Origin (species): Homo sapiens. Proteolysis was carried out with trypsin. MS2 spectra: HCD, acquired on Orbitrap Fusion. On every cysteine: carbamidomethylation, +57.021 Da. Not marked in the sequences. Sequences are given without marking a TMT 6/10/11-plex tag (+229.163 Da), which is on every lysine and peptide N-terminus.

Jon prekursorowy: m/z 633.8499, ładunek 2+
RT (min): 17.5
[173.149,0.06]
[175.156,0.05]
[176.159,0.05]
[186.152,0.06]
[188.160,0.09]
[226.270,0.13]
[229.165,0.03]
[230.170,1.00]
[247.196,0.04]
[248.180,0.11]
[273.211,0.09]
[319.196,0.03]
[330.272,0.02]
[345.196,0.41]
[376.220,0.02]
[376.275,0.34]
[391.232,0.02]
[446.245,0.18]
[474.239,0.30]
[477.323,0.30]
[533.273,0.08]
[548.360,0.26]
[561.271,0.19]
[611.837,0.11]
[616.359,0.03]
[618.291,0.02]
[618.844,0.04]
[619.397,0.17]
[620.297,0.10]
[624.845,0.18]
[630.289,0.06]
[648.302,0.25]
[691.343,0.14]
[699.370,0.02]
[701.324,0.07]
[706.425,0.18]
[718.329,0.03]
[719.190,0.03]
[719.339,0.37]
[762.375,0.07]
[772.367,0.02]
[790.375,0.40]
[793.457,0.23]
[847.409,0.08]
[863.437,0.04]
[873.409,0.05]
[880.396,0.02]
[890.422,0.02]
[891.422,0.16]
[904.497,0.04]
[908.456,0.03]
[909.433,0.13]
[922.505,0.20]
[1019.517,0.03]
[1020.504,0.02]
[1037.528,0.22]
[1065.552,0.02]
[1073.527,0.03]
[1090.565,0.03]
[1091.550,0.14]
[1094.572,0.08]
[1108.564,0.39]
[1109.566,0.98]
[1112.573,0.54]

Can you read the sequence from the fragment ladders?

The precursor, m/z 633.8499 with charge state 2+, has neutral mass 1265.685 Da.

Stepping through the y ions from the C-terminus, beginning from water plus a proton (19.018):
y1 376.275: +357.257 = K(+229.16)
y2 477.323: +101.048 = T
y3 548.360: +71.037 = A
y4 619.397: +71.037 = A
y5 706.425: +87.028 = S
y6 793.457: +87.032 = S
y7 922.505: +129.048 = E
Last y -> MH+ (whole peptide): 344.19 = D with the terminal +229.16

b ions in order from the N-terminus, measured from a proton (1.007):
b1 345.196: +344.189 = D with the terminal +229.16
b2 474.239: +129.043 = E
b3 561.271: +87.032 = S
b4 648.302: +87.031 = S
b5 719.339: +71.037 = A
b6 790.375: +71.036 = A
b7 891.422: +101.047 = T
Subtracting water and the last b ion from MH+: 357.26 = K(+229.16)

The match is the peptide DESSAATK. Its calculated mass is 1265.687 Da.

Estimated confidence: 99%
Annotated peaks: tag ion at 230.170; b_1 at 345.196; y_1 at 376.275; a_2 at 446.245; b_2 at 474.239; y_2 at 477.323; a_3 at 533.273; y_3 at 548.360; b_3 at 561.271; y_4 at 619.397; precursor-H2O++ at 624.845; b_4-H2O at 630.289; b_4 at 648.302; a_5 at 691.343; b_5-H2O at 701.324; y_5 at 706.425; b_5 at 719.339; b_6-H2O at 772.367; b_6 at 790.375; y_6 at 793.457; b_7-H2O at 873.409; b_7 at 891.422; y_7-H2O at 904.497; y_7 at 922.505